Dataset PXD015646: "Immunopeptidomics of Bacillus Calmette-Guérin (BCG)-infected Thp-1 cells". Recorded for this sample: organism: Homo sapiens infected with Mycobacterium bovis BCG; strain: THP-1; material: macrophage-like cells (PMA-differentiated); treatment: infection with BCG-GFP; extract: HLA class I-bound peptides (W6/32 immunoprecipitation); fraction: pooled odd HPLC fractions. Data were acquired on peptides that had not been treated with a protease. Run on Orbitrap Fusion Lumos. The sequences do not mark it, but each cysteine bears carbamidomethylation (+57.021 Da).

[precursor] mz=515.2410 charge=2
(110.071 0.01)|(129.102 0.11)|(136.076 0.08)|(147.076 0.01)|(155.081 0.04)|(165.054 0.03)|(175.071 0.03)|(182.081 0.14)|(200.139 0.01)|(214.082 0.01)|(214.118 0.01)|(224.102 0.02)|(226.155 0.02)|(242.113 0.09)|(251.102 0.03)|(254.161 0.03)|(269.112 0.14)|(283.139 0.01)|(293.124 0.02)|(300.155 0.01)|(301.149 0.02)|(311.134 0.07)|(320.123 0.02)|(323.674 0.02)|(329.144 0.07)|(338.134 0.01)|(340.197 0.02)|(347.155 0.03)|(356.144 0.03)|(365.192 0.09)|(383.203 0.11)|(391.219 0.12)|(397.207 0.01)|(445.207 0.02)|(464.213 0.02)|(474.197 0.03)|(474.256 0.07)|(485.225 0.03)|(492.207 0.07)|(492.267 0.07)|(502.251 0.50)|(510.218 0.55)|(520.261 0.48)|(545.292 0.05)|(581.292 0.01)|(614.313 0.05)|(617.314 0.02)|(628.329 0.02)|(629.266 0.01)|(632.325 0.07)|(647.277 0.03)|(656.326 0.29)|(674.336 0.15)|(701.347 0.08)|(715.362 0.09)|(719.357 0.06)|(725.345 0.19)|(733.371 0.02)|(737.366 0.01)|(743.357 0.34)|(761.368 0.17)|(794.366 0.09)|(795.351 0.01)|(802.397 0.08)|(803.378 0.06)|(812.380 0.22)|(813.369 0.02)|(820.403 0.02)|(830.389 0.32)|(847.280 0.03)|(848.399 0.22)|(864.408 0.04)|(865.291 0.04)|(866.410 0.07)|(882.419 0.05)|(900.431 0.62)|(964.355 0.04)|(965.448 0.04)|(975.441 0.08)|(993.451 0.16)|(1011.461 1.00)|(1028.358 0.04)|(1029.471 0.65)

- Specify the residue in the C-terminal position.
  Tyrosine (Y)

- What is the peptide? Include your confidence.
  EPRHPGSSY - 0.99

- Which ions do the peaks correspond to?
  110.071 -> imm H, 136.076 -> imm Y, 147.076 -> int. SS-CO, 155.081 -> int. PG, 175.071 -> int. SS, 182.081 -> y1+, 224.102 -> int. PGS-H2O, 242.113 -> int. PGS, 251.102 -> y2-H2O+, 254.161 -> int. PR, 269.112 -> y2+, 300.155 -> b5-H2O++, 329.144 -> int. PGSS, 338.134 -> y3-H2O+, 356.144 -> y3+, 365.192 -> b3-H2O+, 383.203 -> b3+, 391.219 -> int. PRH, 492.207 -> y5-H2O+, 492.267 -> a4+, 502.251 -> b4-H2O+, 510.218 -> y5+, 520.261 -> b4+, 545.292 -> int. PRHPG, 617.314 -> b5+, 629.266 -> y6-H2O+, 632.325 -> int. PRHPGS, 647.277 -> y6+, 656.326 -> b6-H2O+, 674.336 -> b6+, 733.371 -> a7+, 743.357 -> b7-H2O+, 761.368 -> b7+, 803.378 -> y7+, 820.403 -> a8+, 830.389 -> b8-H2O+, 848.399 -> b8+, 882.419 -> y8-H2O+, 900.431 -> y8+, 1029.471 -> parent+

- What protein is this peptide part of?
  E1A-binding protein p400 (EP400, Q96L91, Homo sapiens), residues 1375 to 1383.

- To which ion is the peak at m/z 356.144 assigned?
  It is y3+ at m/z 356.144: the last 3 residues (SSY), charge 1+.

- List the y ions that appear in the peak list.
  y1, y2, y3, y5, y6, y7 and y8.